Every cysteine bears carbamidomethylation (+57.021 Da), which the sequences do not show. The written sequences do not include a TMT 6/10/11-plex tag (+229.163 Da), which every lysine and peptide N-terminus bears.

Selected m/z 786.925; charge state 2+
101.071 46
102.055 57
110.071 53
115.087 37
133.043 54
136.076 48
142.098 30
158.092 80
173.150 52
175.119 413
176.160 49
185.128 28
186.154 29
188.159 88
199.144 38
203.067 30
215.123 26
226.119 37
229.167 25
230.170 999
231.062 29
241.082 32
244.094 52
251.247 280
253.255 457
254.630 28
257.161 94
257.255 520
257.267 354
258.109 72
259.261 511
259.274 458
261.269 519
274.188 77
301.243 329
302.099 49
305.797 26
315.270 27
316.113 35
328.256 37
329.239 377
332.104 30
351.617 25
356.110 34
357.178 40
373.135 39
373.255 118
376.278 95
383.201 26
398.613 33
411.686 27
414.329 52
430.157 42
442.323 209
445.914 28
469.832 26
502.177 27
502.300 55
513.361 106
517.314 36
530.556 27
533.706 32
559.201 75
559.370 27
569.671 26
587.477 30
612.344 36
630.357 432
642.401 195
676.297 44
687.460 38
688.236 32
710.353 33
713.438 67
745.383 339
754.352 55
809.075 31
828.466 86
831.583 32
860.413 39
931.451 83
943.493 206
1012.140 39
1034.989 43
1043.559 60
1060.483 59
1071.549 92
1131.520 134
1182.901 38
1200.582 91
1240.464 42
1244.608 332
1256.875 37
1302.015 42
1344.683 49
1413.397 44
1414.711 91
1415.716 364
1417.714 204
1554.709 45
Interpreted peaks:
| m/z | ion |
|---|---|
| 101.07 | imm(Q) |
| 102.06 | imm(E) |
| 158.09 | y1-NH3 |
| 175.12 | y1 |
| 230.17 | cleaved tag |
| 257.16 | y2-NH3 |
| 274.19 | y2 |
| 301.24 | a1 |
| 302.10 | ADD internal |
| 316.11 | EAD internal |
| 329.24 | b1 |
| 357.18 | QEV internal |
| 373.14 | DQE internal |
| 373.26 | y3 |
| 414.33 | a2 |
| 430.16 | ADDQ internal |
| 442.32 | b2 |
| 502.30 | y4 |
| 513.36 | b3 |
| 612.34 | y5-H2O |
| 630.36 | y5 |
| 642.40 | b4 |
| 713.44 | b5 |
| 745.38 | y6 |
| 828.47 | b6 |
| 860.41 | y7 |
| 931.45 | y8 |
| 943.49 | b7 |
| 1043.56 | a8 |
| 1060.48 | y9 |
| 1071.55 | b8 |
| 1131.52 | y10 |
| 1200.58 | b9 |
| 1244.61 | y11 |
Proposed sequence: VLAEADDQEVVR
Reliability: 0.99
Modified residues: only the fixed ones
Molecular formula: C64[13C]4H114N17[15N]O24
Share of listed intensity explained: 48%
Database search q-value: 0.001
Neutral mass: 1571.835 Da
Order not fixed by the main ion series: none

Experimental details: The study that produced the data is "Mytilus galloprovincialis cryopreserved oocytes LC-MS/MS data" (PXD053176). The sample was sourced from Mytilus galloprovincialis. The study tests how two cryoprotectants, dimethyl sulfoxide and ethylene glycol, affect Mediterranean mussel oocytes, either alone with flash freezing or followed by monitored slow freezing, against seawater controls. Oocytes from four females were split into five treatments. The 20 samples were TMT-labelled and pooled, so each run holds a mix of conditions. Conditions of this sample: material: oocytes; multiplexed conditions: seawater control, DMSO 1.5 M, ethylene glycol 1.5 M, each cryoprotectant with flash freezing or monitored slow freezing; fraction: 1. Digestion of the proteins employed trypsin. Instrument used: LTQ Orbitrap Elite.